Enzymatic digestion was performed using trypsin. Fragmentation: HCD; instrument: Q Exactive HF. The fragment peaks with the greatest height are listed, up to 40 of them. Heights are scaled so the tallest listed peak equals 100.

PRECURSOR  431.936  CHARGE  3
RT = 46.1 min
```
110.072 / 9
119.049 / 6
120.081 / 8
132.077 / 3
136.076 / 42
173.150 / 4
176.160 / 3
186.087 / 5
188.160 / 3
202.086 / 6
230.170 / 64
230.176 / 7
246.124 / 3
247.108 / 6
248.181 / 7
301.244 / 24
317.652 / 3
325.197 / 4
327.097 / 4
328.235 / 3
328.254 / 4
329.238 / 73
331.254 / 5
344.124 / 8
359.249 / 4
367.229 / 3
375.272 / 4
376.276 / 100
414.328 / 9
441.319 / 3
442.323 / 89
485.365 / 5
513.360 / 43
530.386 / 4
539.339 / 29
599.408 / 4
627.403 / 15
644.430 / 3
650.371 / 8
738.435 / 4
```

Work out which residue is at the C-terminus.
Lysine, written K.

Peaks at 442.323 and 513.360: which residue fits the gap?
Subtraction gives 71.037, which matches the residue mass of alanine (A) (71.037).

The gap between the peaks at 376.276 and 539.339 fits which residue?
The difference is 163.063, which corresponds to tyrosine (Y), residue mass 163.063.

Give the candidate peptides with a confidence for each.
[TMT6plex]-VLANQYK[TMT6plex] (very strong)

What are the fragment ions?
Y immonium	136.076
internal-AN	186.087
intact tag	230.170
a1+	301.244
b1+	329.238
y1-NH3+	359.249
y1+	376.276
a2+	414.328
b2+	442.323
a3+	485.365
b3+	513.360
y2+	539.339
a4+	599.408
b4+	627.403
y3-NH3+	650.371
b5-NH3+	738.435

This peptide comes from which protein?
Adenylosuccinate synthetase isozyme 2 (ADSS2, P30520), residues 197 to 203.

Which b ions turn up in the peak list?
b1, b2, b3 and b4.

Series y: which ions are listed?
y1 and y2.